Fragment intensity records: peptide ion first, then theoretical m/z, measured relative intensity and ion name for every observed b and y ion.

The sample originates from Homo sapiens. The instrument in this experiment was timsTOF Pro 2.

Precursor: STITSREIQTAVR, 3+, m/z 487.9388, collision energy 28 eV
274.187	16	y2
287.669	33	y5++
302.171	24	b3
323.680	25	b6++
344.211	4	y6++
345.224	46	y3
403.219	46	b4
446.272	114	y4
486.783	30	y8++
530.299	235	y9++
559.296	30	b10++
574.331	100	y5
580.823	981	y10++
637.365	999	y11++
644.349	18	b12++
646.352	9	b6
687.415	68	y6
687.889	152	y12++
775.394	53	b7
816.457	51	y7
888.479	42	b8
972.559	14	y8
1016.537	23	b9
1059.591	26	y9

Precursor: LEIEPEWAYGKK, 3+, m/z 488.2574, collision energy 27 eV
243.134	324	b2
332.229	443	y3
356.218	539	b3
376.708	500	y6++
441.229	295	y7++
485.261	363	b4
489.756	528	y8++
495.293	250	y4
554.277	255	y9++
566.330	999	y5
582.313	255	b5
610.819	324	y10++
675.340	380	y11++
711.356	556	b6
752.409	307	y6
881.452	261	y7
897.435	136	b7
978.504	517	y8
1107.547	284	y9

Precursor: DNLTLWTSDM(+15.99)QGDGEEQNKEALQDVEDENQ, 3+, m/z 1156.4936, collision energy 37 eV
261.119	446	y2
343.161	316	b3
390.162	283	y3
444.209	456	b4
505.189	896	y4
557.293	706	b5
634.231	999	y5
733.300	410	y6
743.372	899	b6
766.347	310	y13++
830.376	47	y14++
844.420	390	b7
848.327	806	y7
894.898	293	y15++
931.452	153	b8
959.419	260	y16++
976.385	536	y8
987.930	176	y17++
1045.443	360	y18++
1046.479	440	b9
1073.954	293	y19++
1089.469	350	y9
1089.966	213	b19++
1137.983	253	y20++
1154.487	333	b20++
1160.507	150	y10
1190.006	506	b21++
1193.514	190	b10
1211.501	160	y21++
1246.548	346	b22++
1269.014	276	y22++
1289.549	137	y11
1310.577	290	b23++
1312.531	366	y23++
1321.573	93	b11
1363.054	363	y24++
1368.090	256	b24++
1378.594	137	b12
1417.625	276	b25++
1417.644	246	y12
1456.094	609	y25++
1482.146	160	b26++
1512.636	240	y26++
1531.687	210	y13
1539.659	67	b27++
1563.160	90	y27++
1604.181	250	b28++
1619.702	73	y28++
1659.746	33	y14
1661.202	67	b29++
1679.685	73	b15

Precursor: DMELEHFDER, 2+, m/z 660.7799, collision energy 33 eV
247.075	275	b2
304.162	316	y2
376.117	537	b3
419.188	211	y3
489.201	365	b4
566.257	450	y4
618.244	300	b5
703.316	999	y5
755.303	485	b6
832.358	480	y6
902.371	128	b7
945.442	308	y7
1017.398	842	b8
1074.485	157	y8
1146.441	28	b9

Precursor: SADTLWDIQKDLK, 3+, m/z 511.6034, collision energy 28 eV
260.197	353	y2
274.103	639	b3
488.235	308	b5
503.319	278	y4
579.793	631	b10++
579.830	871	y9++
630.353	173	y10++
631.377	451	y5
687.867	511	y11++
693.849	511	b12++
723.385	999	y12++
744.461	383	y6
859.488	533	y7
1045.568	436	y8
1158.652	83	y9

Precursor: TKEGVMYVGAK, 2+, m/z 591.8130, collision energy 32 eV
230.150	85	b2
275.171	166	y3
359.193	335	b3
374.240	203	y4
515.282	269	b5
537.303	107	y5
646.323	232	b6
668.344	236	y6
767.412	155	y7
809.386	206	b7
824.433	560	y8
953.476	999	y9
965.476	37	b9
1036.513	140	b10

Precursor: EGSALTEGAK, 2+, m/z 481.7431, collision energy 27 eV
218.150	69	y2
274.103	23	b3
275.171	83	y3
345.140	69	b4
404.214	177	y4
458.225	51	b5
505.262	802	y5
618.346	999	y6
688.315	41	b7
689.383	249	y7
776.415	320	y8
816.373	65	b9
833.436	142	y9

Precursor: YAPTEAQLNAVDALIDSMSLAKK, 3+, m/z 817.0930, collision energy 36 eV
433.208	708	b4
546.361	658	y5
562.251	506	b5
633.288	885	b6
879.460	999	y8
908.995	594	y17++
944.514	683	y18++
992.544	911	y9
1105.629	126	y10
1108.086	999	y21++
1143.604	152	y22++

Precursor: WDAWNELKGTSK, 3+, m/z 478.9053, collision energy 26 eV
260.658	295	y5++
302.114	144	b2
317.200	375	y6++
335.193	333	y3
373.151	227	b3
392.214	269	y4
438.743	231	y8++
520.309	163	y5
531.783	318	y9++
559.230	170	b4
567.301	768	y10++
624.815	999	y11++
633.393	340	y6
644.801	269	b11++
673.273	95	b5
762.436	488	y7
876.479	333	y8
1062.558	42	y9
1100.516	91	b9

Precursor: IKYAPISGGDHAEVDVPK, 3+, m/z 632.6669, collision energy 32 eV
244.166	793	y2
343.234	270	y3
405.250	335	b3
476.287	288	b4
505.251	153	y9++
533.762	247	y10++
562.273	476	y11++
605.789	400	y12++
662.331	405	y13++
686.372	264	y6
686.424	217	b6
710.857	864	y14++
746.376	488	y15++
757.409	259	y7
773.456	376	b7
777.383	405	b15++
826.918	311	b16++
827.907	999	y16++
891.955	276	y17++
894.468	129	y8
1123.538	294	y11
1210.570	253	y12
1210.621	259	b12
1323.654	65	y13

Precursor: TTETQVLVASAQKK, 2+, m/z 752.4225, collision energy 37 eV
203.103	433	b2
332.145	488	b3
433.193	527	b4
561.251	480	b5
561.336	732	y5
632.373	795	y6
660.320	425	b6
731.441	322	y7
773.404	87	b7
844.525	999	y8
872.472	496	b8
943.509	181	b9
943.594	503	y9
1071.652	268	y10
1172.700	157	y11
1229.637	79	b12
1301.742	189	y12
1357.732	307	b13

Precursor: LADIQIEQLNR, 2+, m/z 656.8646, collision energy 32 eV
289.162	77	y2
300.155	693	b3
402.246	56	y3
413.239	171	b4
530.305	337	y4
541.298	318	b5
654.382	181	b6
659.347	732	y5
772.431	916	y6
783.425	146	b7
900.490	999	y7
911.483	71	b8
1013.574	223	y8
1024.567	70	b9
1128.601	379	y9
1138.610	48	b10
1199.638	190	y10

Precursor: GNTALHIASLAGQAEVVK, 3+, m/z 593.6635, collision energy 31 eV
246.181	110	y2
273.119	91	b3
345.250	116	y3
457.241	217	b5
457.769	162	y9++
474.292	156	y4
489.772	197	b10++
501.285	154	y10++
525.291	128	b11++
545.329	508	y5
553.801	213	b12++
593.346	108	y12++
594.299	195	b6
653.349	104	b14++
661.875	134	y13++
673.388	49	y6
707.383	193	b7
718.417	175	y14++
730.409	999	y7
753.936	55	y15++
778.421	128	b8
801.446	489	y8
804.459	118	y16++
861.481	77	y17++
865.453	410	b9
914.531	124	y9
978.537	126	b10
1001.563	152	y10
1049.574	65	b11
1072.600	95	y11
1106.595	108	b12
1185.684	114	y12